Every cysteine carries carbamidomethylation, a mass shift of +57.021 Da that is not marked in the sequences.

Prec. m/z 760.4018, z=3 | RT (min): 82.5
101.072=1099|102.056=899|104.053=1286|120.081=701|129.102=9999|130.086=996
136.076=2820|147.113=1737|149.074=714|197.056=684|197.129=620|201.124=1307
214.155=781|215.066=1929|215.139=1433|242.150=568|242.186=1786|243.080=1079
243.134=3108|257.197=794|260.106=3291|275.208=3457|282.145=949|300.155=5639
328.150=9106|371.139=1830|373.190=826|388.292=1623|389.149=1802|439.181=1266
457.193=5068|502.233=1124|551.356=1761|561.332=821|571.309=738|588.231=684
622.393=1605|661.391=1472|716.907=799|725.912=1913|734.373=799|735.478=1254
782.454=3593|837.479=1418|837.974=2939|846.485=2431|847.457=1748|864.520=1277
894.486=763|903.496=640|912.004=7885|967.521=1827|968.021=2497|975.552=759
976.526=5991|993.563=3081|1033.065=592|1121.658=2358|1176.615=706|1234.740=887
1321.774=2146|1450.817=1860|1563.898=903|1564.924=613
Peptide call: [+27.9949]-ADLEMQIESLKEELAYLKK (very likely, 85%)
PTMs: formylation on the N-terminus
Error: +3.0 ppm
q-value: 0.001
Organism: Homo sapiens
Precursor neutral mass: 2278.184 Da
Residues whose order the peaks leave open: A1-D2
Fragment annotation: [(129.102, "y1-H2O+"), (328.150, "b3+"), (912.004, "y15++"), (976.526, "y16++"), (300.155, "a3+"), (457.193, "b4+"), (782.454, "y13++"), (275.208, "y2+"), (260.106, "int. MQ"), (243.134, "int. LE"), (993.563, "y8+"), (837.974, "y14-NH3++"), (136.076, "Imm-Y"), (968.021, "y16-NH3++"), (846.485, "y14++"), (1121.658, "y9+"), (1321.774, "y11+"), (215.066, "b2+"), (725.912, "y12++"), (1450.817, "y12+"), (371.139, "int. EMQ-H2O"), (967.521, "y16-H2O++"), (389.149, "int. EMQ"), (242.186, "int. LK"), (551.356, "y4+"), (147.113, "y1+"), (388.292, "y3+"), (622.393, "y5+"), (661.391, "y11++"), (215.139, "int. LE-CO"), (837.479, "y14-H2O++"), (201.124, "int. SL"), (104.053, "Imm-M"), (864.520, "y7+"), (439.181, "b4-H2O+"), (735.478, "y6+"), (502.233, "int. LEMQ"), (101.072, "Imm-Q"), (130.086, "y1-NH3+"), (1563.898, "y13+"), (102.056, "Imm-E"), (1234.740, "y10+"), (373.190, "int. MQI"), (561.332, "y9++"), (716.907, "y12-H2O++"), (257.197, "y2-H2O+"), (214.155, "int. QI-CO"), (975.552, "y8-H2O+"), (197.056, "b2-H2O+"), (588.231, "b5+"), (903.496, "y15-NH3++"), (1033.065, "y17++"), (242.150, "int. QI")]

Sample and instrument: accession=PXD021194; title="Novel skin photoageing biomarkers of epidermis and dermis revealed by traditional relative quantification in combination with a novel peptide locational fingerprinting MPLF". The sample was sourced from Homo sapiens. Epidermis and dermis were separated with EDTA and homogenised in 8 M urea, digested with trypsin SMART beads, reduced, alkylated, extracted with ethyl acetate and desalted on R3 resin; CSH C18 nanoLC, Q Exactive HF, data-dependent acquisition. The sample: material: skin epidermis. The protease here was trypsin. The data were collected using HCD fragmentation.